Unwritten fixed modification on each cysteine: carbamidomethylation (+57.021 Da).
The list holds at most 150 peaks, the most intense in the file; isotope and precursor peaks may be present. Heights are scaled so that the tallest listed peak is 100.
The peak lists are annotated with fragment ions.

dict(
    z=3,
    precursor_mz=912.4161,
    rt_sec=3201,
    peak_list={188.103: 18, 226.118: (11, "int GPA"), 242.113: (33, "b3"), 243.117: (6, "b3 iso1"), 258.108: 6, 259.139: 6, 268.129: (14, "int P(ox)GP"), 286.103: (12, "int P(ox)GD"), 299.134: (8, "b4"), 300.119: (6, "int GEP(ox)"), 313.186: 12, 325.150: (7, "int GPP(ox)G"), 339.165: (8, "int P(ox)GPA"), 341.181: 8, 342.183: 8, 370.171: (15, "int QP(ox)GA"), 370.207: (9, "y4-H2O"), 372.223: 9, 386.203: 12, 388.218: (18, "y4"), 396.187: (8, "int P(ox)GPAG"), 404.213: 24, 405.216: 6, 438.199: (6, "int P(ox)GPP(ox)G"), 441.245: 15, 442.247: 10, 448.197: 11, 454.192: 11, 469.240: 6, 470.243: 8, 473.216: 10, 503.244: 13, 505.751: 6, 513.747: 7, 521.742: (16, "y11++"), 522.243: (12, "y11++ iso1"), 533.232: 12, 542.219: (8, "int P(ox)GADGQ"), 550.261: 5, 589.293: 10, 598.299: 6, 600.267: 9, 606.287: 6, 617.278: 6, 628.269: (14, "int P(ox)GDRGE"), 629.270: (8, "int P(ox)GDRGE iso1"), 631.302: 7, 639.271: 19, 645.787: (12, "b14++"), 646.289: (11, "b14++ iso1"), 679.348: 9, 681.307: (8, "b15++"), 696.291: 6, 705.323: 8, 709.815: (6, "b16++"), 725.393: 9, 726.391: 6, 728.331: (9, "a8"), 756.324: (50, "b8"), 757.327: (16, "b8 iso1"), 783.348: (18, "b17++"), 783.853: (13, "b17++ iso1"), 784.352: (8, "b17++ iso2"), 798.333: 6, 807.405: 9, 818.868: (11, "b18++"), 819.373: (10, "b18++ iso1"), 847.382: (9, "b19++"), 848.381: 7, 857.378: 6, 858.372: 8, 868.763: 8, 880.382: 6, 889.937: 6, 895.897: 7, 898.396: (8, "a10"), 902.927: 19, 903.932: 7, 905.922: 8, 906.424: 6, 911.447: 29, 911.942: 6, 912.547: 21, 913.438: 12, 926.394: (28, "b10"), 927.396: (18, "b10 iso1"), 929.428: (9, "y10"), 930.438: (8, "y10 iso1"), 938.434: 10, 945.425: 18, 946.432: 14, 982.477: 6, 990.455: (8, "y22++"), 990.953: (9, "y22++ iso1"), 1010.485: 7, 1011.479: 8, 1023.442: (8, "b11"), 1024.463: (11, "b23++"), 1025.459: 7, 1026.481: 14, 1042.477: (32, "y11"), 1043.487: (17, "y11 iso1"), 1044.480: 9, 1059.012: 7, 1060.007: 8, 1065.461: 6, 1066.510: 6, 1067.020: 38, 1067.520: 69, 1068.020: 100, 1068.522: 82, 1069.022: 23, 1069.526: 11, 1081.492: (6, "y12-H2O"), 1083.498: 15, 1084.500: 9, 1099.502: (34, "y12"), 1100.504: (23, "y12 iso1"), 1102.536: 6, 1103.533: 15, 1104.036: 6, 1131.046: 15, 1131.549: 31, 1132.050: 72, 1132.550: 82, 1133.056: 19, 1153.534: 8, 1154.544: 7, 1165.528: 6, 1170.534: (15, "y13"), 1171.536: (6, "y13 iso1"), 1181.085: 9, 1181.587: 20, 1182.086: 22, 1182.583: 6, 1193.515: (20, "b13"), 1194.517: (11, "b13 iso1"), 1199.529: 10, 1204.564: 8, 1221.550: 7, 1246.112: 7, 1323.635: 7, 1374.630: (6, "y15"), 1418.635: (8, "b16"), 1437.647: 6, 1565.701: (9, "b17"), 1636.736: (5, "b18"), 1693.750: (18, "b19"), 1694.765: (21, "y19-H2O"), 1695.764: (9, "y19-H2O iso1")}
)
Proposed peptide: GAP(ox)GDRGEP(ox)GPP(ox)GPAGFAGP(ox)P(ox)GADGQP(ox)GAK
Confidence: likely, 70%
Measured neutral mass: 2734.226 Da

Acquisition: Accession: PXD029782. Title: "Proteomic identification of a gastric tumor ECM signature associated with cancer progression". The specimen is from Homo sapiens. Sample details: material: normal distant gastric mucosa ECM (decellularized); clinical group: gastric adenocarcinoma patient. The proteins had been digested by trypsin. MS2 spectra: HCD, acquired on Q Exactive.